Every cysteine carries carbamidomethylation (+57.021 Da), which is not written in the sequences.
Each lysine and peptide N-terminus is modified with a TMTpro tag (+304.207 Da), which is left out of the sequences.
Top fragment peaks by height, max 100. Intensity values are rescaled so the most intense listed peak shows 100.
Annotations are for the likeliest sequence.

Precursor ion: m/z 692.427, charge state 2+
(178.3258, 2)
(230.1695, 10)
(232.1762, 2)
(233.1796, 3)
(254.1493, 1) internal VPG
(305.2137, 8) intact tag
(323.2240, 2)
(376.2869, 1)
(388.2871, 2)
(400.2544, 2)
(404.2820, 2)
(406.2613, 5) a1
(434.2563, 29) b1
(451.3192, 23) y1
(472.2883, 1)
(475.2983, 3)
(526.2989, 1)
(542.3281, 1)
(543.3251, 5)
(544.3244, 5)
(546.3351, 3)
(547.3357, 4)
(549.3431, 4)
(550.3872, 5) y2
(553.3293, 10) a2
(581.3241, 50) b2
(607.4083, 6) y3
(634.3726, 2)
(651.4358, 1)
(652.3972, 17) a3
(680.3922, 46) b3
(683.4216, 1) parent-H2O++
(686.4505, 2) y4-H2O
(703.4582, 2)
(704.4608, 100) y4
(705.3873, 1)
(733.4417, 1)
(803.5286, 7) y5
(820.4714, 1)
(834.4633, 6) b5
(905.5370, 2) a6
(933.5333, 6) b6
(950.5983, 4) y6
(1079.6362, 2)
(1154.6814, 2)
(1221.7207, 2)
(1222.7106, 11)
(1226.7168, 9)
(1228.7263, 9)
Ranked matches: {"EFVPGVK": "99%"}
Mods: only the fixed ones
Elemental formula: C53[13C]14H108N10[15N]4O16
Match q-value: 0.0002

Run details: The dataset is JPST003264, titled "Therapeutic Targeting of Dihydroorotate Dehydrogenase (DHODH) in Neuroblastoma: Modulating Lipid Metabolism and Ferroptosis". This sample is of Homo sapiens origin. Digestion was done with trypsin. Note that the data were acquired on Orbitrap Fusion Lumos with HCD fragmentation.